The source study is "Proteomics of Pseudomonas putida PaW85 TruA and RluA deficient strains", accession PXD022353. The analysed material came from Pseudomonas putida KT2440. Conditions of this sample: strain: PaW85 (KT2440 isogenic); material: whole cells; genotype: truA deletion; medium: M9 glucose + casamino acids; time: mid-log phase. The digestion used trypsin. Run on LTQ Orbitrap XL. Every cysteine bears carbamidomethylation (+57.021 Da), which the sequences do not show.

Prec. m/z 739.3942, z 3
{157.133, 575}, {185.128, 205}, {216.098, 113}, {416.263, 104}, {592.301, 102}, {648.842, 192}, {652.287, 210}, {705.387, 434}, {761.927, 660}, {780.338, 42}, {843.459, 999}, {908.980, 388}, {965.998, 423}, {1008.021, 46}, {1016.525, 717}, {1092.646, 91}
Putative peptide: ALTNMYLLLHLMDRDLAGR (99%)
Modified residues: none
Formula: C97H162N28O27S2
Calculated mass: 2215.1606 Da
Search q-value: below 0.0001
Protein match: Chromosome partitioning protein ParA (PP_0693, Q88Q05)
Residues: 838-856
Taxon: Pseudomonas putida
Order not fixed by the main ion series: A1-L2, M5-Y6, H10-D15, L16-R19
Fragment assignments:
1016.525  y17 2+
761.927  y13 2+
157.133  a2
705.387  y12 2+
965.998  y16 2+
908.980  y15 2+
185.128  b2
648.842  y11 2+
216.098  TN internal
416.263  y4
592.301  y10 2+
1008.021  y17-NH3 2+